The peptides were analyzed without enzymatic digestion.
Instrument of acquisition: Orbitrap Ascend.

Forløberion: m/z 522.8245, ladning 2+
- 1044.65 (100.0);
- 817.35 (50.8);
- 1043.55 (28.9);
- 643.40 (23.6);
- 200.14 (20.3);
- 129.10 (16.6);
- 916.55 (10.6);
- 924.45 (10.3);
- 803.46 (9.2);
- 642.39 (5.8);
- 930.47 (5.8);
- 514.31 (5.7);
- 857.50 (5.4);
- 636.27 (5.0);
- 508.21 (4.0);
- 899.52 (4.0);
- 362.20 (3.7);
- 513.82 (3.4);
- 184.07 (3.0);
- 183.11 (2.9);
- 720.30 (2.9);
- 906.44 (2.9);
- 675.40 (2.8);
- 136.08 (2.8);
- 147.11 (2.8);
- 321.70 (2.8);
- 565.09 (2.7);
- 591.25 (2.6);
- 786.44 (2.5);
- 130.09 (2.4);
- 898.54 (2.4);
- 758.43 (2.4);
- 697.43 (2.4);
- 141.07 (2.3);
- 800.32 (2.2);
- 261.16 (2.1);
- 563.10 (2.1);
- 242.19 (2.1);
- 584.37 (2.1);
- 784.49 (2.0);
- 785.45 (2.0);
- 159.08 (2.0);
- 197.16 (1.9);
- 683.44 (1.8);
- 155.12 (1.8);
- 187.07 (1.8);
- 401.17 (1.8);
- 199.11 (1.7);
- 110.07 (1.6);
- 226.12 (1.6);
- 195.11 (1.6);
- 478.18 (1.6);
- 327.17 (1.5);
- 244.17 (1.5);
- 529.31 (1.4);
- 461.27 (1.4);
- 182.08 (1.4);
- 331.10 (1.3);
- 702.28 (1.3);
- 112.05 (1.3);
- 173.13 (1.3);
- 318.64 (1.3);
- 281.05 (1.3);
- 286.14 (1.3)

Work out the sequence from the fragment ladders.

Precursor record: m/z 522.8245 | charge 2+ | neutral mass 1043.634 Da.

y ladder, starting at 19.018 for water plus a proton, read from the C-terminus:
y1 147.11: +128.09 = K
y2 261.16: +114.05 = N
y3 362.20: +101.04 = T
y4 461.27: +99.07 = V
y6 675.40: +214.13 = a gap that could be L/I + T
y7 803.46: +128.06 = Q
y8 916.55: +113.09 = L/I
Beyond the last y ion, up to the whole peptide (MH+): 128.09 = K

b fragments, read from the N-terminus, starting with one proton (1.007):
b2 242.19: +241.18 = a gap that could be K + L/I
b 584.37: +342.18 = a gap that could be R + W
b 683.44: +99.07 = V
b 784.49: +101.05 = T
b 898.54: +114.05 = N
What remains between the final b ion and the whole peptide (MH+, less water)? 128.09 = K

What the steps support is KLQ<gap 214.13>VTNK; they leave the rest open. Read L as L or I.

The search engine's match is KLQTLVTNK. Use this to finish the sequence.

214.13: TL, 214.132 by calculation
Total: 1043.634 Da calculated, 1043.634 Da from the precursor.

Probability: 99%
Identified fragments: 147.11 is y1 | 261.16 is y2 | 362.20 is y3 | 461.27 is y4 | 675.40 is y6 | 803.46 is y7 | 916.55 is y8 | 242.19 is b2 | 584.37 is b5 | 683.44 is b6 | 784.49 is b7 | 898.54 is b8 | 129.10 is y1-H2O | 130.09 is y1-NH3 | 785.45 is y7-H2O | 786.44 is y7-NH3 | 899.52 is y8-NH3 | 513.82 is prec-H2O++ | 514.31 is prec-NH3++ | 1044.65 is prec